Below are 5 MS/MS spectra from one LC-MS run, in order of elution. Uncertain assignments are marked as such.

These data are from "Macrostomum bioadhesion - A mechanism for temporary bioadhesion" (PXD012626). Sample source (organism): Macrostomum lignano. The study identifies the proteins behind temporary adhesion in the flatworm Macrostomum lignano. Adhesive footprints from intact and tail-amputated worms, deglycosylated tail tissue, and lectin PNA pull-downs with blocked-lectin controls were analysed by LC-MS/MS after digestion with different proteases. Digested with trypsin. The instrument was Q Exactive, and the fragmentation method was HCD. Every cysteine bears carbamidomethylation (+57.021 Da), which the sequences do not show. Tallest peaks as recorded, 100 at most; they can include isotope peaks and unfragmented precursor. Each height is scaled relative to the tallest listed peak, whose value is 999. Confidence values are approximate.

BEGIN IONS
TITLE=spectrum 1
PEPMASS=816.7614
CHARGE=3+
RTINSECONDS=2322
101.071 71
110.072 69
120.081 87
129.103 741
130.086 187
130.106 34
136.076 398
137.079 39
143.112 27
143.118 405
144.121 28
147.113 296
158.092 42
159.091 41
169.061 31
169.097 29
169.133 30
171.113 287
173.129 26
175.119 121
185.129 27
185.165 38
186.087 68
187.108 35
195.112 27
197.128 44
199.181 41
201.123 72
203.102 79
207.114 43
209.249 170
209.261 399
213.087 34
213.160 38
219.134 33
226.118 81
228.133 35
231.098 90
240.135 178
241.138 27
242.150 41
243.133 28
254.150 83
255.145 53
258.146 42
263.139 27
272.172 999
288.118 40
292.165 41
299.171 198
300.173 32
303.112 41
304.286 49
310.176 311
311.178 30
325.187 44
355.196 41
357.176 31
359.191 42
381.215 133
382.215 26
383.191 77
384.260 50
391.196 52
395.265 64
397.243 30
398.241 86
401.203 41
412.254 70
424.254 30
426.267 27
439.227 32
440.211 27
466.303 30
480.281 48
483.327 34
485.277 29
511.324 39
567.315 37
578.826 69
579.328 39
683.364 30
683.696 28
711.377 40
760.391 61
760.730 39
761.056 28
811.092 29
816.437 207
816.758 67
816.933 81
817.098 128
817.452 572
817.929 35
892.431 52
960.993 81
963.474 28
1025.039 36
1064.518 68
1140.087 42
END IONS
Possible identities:
1. AVTEKGQELGNEERNLLSVAYK [90%]
Fragment matches: Q immonium = 101.071, y1-H2O = 129.103, y1-NH3 = 130.086, y1-H2O iso1 = 130.106, Y immonium = 136.076, Y immonium iso1 = 137.079, a2 = 143.118, a2 iso1 = 144.121, y1 = 147.113, b2 = 171.113, internal-SVA-H2O = 240.135, internal-SVA-H2O iso1 = 241.138, b3-H2O = 254.150, internal-SVA = 258.146, y2-H2O = 292.165, y2 = 310.176, y2 iso1 = 311.178, internal-TEK = 359.191, y3 = 381.215, y3 iso1 = 382.215, b4-H2O = 383.191, y7²⁺ = 397.243, b4 = 401.203, y4 = 480.281, y5 = 567.315, parent-NH3³⁺ = 811.092, parent³⁺ = 816.758, parent³⁺ iso1 = 817.098

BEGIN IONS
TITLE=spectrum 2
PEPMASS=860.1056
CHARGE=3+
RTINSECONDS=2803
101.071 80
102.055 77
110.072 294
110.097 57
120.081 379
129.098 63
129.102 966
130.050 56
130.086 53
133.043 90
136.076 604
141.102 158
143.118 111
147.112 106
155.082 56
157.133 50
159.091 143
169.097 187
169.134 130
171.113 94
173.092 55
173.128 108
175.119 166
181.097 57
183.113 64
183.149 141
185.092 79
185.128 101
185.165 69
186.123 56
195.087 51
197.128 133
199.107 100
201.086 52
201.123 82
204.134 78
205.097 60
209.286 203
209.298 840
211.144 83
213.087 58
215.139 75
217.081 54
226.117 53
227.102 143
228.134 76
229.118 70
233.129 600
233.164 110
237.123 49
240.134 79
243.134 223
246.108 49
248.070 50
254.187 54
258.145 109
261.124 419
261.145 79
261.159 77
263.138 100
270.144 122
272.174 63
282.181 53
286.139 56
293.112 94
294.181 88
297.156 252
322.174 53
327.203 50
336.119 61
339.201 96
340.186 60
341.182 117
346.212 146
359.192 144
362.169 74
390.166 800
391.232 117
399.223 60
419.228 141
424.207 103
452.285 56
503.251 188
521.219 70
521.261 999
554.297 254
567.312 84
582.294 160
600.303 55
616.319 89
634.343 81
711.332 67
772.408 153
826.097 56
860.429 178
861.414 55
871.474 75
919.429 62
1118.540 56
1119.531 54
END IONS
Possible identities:
1. [Acetyl]-SKTPAIGIDLGTTYSCVGVFQHGK [85%]
Fragment matches: Q immonium = 101.071, a1 = 102.055, H immonium = 110.072, F immonium = 120.081, y1-H2O = 129.102, b1 = 130.050, y1-NH3 = 130.086, C(cam) immonium = 133.043, Y immonium = 136.076, y1 = 147.112, y2-H2O = 186.123, y2 = 204.134, b2-H2O = 240.134, b2 = 258.145, b3-H2O = 341.182, b3 = 359.192, y5 = 616.319, y7 = 772.408, y8 = 871.474, y10 = 1118.540

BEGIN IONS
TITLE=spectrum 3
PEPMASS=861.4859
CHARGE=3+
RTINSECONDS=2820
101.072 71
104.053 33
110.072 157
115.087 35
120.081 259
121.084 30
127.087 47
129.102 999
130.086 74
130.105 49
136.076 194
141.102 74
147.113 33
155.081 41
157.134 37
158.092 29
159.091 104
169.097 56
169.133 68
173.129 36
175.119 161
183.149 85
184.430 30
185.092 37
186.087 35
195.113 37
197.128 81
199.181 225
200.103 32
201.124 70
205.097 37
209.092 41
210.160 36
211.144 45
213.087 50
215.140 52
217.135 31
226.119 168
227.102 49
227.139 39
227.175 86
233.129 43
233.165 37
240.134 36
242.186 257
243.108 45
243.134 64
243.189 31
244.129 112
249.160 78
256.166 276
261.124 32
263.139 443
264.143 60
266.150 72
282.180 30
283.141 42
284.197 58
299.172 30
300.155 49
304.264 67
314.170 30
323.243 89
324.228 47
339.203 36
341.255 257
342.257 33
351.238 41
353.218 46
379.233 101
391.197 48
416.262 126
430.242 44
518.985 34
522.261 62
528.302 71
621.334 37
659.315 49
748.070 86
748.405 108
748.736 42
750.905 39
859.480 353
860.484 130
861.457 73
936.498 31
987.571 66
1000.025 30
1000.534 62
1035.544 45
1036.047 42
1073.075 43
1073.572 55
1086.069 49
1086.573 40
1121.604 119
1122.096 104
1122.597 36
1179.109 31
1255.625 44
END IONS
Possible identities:
1. LKVPPAINQFSTALDKPAAAQVFR [90%]
Fragment matches: Q immonium = 101.072, F immonium = 120.081, F immonium iso1 = 121.084, y1-NH3 = 158.092, y1 = 175.119, b4-NH3²⁺ = 211.144, internal-PAA = 240.134, b2 = 242.186, b2 iso1 = 243.189, internal-PPA = 266.150, internal-PAI = 282.180, internal-AIN = 299.172, internal-ALD = 300.155, b3-H2O = 323.243, b3-NH3 = 324.228, b3 = 341.255, b3 iso1 = 342.257, b7-H2O²⁺ = 351.238, internal-PPAI = 379.233, y8²⁺ = 430.242, internal-PPAINQ = 621.334, y21³⁺ = 748.070, y21³⁺ iso1 = 748.405, y21³⁺ iso2 = 748.736, y8 = 859.480, y8 iso1 = 860.484, y9 = 987.571, y20²⁺ = 1073.075, y20²⁺ iso1 = 1073.572, y21²⁺ = 1121.604

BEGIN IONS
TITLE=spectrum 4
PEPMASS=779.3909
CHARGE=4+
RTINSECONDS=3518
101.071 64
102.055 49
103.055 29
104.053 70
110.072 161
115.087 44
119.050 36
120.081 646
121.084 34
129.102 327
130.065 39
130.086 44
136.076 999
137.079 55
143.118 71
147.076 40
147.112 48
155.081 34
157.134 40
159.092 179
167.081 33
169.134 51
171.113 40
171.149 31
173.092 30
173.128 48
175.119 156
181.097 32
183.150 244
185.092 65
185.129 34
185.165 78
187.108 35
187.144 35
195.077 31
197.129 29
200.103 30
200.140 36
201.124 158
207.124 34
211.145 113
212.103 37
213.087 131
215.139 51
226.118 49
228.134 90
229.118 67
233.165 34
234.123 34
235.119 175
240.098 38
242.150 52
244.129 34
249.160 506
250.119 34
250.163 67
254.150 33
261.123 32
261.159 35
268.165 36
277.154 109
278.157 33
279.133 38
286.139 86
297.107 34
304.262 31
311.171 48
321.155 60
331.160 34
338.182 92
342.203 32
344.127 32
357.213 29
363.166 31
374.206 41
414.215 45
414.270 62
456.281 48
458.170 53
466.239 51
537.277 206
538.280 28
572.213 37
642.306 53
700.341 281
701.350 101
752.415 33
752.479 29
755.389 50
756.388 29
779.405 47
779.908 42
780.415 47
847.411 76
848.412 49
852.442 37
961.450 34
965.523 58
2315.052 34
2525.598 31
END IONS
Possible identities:
1. IYPLPHMYIIKDLVPDMNNFYAQYR [90%]
Fragment matches: Q immonium = 101.071, M immonium = 104.053, H immonium = 110.072, F immonium = 120.081, F immonium iso1 = 121.084, Y immonium = 136.076, Y immonium iso1 = 137.079, internal-VP-CO = 169.134, y1 = 175.119, internal-PL-CO = 183.150, internal-PD-CO = 185.092, internal-VP = 197.129, internal-AQ = 200.103, internal-DL-CO = 201.124, internal-PH-CO = 207.124, internal-PL = 211.145, internal-PD = 213.087, internal-DL = 229.118, internal-PH = 235.119, internal-KD = 244.129, a2 = 249.160, a2 iso1 = 250.163, internal-YP = 261.123, b2 = 277.154, b2 iso1 = 278.157, y2-NH3 = 321.155, y2 = 338.182, internal-PDM = 344.127, internal-IKD = 357.213, internal-YAQ = 363.166, b3 = 374.206, internal-KDLV = 456.281, internal-PDMN = 458.170, y3 = 466.239, y4 = 537.277, y4 iso1 = 538.280, internal-PDMNN = 572.213, internal-PHMYI = 642.306, y5 = 700.341, y5 iso1 = 701.350, internal-PHMYII = 755.389, internal-PHMYII iso1 = 756.388, y6 = 847.411, y6 iso1 = 848.412, b7 = 852.442, y7 = 961.450

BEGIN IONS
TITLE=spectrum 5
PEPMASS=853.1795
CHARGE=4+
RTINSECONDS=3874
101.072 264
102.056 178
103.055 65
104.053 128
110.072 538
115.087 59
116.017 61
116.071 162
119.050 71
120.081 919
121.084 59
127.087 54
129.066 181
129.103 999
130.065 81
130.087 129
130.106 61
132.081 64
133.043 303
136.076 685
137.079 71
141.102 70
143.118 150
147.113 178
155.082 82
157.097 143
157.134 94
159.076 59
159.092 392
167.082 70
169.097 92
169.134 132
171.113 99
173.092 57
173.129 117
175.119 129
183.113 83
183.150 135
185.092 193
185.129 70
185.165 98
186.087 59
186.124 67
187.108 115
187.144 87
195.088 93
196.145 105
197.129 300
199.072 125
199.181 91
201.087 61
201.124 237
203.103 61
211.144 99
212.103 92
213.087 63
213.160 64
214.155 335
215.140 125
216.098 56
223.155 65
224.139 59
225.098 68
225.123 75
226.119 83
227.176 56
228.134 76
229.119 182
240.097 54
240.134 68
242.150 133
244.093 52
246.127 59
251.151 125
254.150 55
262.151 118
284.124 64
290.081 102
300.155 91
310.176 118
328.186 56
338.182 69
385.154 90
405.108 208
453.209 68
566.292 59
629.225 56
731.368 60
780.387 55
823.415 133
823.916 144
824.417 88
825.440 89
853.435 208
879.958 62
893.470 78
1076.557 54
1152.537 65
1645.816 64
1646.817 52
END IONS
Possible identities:
1. QICEDILDVLDSHLIPSATVDESRVFFYK [60%]
Fragment matches: a1 = 101.072, E immonium = 102.056, H immonium = 110.072, F immonium = 120.081, F immonium iso1 = 121.084, y1-H2O = 129.103, y1-NH3 = 130.087, y1-H2O iso1 = 130.106, C(cam) immonium = 133.043, Y immonium = 136.076, Y immonium iso1 = 137.079, y1 = 147.113, a2 = 214.155, b2-H2O = 224.139, b2-NH3 = 225.123, b2 = 242.150, y2 = 310.176, internal-LDV = 328.186, internal-SHL = 338.182, b3-NH3 = 385.154, internal-CED = 405.108, internal-LDSH = 453.209, b5-NH3 = 629.225, y12²⁺ = 731.368, y14²⁺ = 823.415, y14²⁺ iso1 = 823.916, y14²⁺ iso2 = 824.417, y15²⁺ = 879.958, y14 = 1645.816, y14 iso1 = 1646.817